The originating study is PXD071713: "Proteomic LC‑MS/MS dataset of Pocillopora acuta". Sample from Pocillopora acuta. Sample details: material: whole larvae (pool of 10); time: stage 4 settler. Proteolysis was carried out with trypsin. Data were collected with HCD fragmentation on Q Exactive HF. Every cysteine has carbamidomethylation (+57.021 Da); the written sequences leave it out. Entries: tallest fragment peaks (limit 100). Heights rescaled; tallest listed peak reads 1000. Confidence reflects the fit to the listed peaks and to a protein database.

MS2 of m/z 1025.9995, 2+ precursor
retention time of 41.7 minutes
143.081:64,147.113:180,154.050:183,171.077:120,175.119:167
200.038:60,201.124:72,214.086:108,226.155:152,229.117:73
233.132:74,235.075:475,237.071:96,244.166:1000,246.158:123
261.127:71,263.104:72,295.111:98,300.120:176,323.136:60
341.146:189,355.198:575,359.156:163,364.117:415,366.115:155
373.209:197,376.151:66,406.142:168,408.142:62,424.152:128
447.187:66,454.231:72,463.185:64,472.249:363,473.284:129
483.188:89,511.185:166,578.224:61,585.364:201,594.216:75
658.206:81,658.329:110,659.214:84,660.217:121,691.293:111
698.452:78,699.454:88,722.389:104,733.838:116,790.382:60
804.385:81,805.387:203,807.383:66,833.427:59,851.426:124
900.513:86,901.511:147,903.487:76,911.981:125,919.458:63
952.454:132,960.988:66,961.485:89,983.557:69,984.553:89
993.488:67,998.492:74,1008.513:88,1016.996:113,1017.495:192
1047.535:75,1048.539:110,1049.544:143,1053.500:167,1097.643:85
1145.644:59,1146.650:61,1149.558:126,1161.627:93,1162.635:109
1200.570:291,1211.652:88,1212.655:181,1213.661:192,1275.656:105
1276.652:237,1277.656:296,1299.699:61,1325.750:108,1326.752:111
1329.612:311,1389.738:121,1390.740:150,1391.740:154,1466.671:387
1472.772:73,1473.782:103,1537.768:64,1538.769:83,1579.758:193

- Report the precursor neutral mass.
  First m/z − 1.00728, then × 2: 2049.984 Da.

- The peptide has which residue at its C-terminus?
  R = arginine.

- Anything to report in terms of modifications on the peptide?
  None.

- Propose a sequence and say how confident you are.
  ETQLLHEFTFFGEPEAR (prob. 0.99)

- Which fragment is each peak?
  y1 = 175.119, y2 = 246.158, b3-H2O = 341.146, b3 = 359.156, b4-H2O = 454.231, b6 = 722.389, y12^2 = 733.838, b13^2 = 790.382, y7 = 805.387, b7 = 851.426, y8 = 952.454, y16^2 = 961.485, b8 = 998.492, precursor-H2O^2 = 1016.996, precursor-NH3^2 = 1017.495, y9 = 1053.500, y10 = 1200.570, y11 = 1329.612, y12 = 1466.671, b13 = 1579.758

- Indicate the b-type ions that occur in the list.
  b3, b6, b7, b8 and b13.

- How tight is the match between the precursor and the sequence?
  The theoretical value, m/z 1025.9971, yields a relative error of +2.4 ppm.

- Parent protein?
  NIPSNAP domain-containing protein (pdam_00013918, A0A3M6UBH1, Pocillopora damicornis), residues 161 to 177; number of other genes with the same peptide: 1.

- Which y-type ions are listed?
  y1, y2, y7, y8, y9, y10, y11, y12 and y16.